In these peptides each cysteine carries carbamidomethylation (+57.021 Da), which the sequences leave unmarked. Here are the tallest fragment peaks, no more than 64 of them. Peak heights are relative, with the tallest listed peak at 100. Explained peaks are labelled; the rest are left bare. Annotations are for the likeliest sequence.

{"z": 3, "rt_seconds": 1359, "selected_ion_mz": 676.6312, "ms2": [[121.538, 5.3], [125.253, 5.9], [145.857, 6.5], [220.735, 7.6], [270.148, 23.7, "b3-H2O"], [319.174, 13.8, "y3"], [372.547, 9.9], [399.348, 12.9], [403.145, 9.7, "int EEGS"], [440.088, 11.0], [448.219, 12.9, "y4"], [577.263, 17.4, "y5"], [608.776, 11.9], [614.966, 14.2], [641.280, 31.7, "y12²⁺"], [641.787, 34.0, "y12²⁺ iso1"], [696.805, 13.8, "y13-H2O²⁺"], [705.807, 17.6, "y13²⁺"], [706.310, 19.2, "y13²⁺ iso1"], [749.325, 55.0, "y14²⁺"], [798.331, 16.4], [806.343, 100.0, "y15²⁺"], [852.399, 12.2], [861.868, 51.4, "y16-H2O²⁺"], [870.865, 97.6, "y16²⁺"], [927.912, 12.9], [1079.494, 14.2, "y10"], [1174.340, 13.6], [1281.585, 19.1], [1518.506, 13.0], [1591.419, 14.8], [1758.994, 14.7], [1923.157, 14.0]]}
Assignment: SSIENSESDSSEAKEEGSR, probability 0.99
Mods: none
Calculated mass: 2026.8563 Da
Share of listed intensity explained: 70%
Bond coverage: 9 of 18
Taxon: Homo sapiens
Neutral mass: 2026.872 Da

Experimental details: Sample origin: Homo sapiens. Precursors were fragmented using HCD.